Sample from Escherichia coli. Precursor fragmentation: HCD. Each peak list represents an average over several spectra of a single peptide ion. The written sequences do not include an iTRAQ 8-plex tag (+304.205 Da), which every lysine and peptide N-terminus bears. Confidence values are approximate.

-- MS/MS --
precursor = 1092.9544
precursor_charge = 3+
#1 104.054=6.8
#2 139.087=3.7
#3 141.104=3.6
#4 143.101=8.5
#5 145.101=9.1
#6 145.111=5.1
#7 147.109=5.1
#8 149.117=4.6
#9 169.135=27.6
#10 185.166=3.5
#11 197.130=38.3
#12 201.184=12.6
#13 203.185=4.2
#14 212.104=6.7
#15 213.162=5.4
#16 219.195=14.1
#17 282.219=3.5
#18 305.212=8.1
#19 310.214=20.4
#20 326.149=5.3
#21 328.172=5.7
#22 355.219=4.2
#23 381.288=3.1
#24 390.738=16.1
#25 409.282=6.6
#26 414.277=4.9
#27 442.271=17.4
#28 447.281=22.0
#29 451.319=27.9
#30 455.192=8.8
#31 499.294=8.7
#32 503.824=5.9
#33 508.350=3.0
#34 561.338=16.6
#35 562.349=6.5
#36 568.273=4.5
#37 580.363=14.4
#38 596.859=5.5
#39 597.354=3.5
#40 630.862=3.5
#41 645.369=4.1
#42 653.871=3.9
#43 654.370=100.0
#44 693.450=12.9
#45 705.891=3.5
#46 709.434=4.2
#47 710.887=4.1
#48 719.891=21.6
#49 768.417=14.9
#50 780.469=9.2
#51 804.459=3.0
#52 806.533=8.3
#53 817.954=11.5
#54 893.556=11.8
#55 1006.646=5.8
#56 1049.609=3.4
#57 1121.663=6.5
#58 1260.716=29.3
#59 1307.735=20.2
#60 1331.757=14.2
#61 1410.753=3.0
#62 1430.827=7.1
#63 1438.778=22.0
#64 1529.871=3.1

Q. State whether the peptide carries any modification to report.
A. No.

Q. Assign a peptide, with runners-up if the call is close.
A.
- HGPLALIDADMPVIVVAPNNELLEK (firm)

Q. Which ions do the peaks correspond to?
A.
y1	451.319
y2	580.363
y3	693.450
y4	806.533
y6	1049.609
y8	1260.716
y8^2	630.862
y9	1331.757
y10	1430.827
y11	1529.871
b1	442.271
b2	499.294
b4	709.434
b4^2	355.219
b5	780.469
b5^2	390.738
b6	893.556
b6^2	447.281
b7	1006.646
b7^2	503.824
b8	1121.663
b8^2	561.338
b9^2	596.859
b10	1307.735
b10^2	654.370
b11	1438.778
b11^2	719.891
b12^2	768.417
b13^2	817.954
y2-H2O	562.349
b10-H2O^2	645.369
b11-H2O^2	710.887
a1	414.277
internal PV-CO	169.135
internal VI-CO	185.166
internal PV	197.130
internal PN	212.104
internal VI	213.162
internal PVI	310.214
internal PNN	326.149
internal MPV	328.172
internal PVIV	409.282
internal PNNE	455.192
internal PLALI	508.350
internal PNNEL	568.273
Imm-M	104.054
intact tag	305.212
b9^2+i	597.354

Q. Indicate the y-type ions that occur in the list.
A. y1, y2, y3, y4, y6, y8, y9, y10 and y11.

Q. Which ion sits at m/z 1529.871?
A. The annotation at m/z 1529.871 is y11, which stands for the last 11 residues (VVAPNNELLEK), charge 1+.

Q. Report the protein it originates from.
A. Glutamine--fructose-6-phosphate aminotransferase [isomerizing] (glmS, P17169), residues 505 to 529.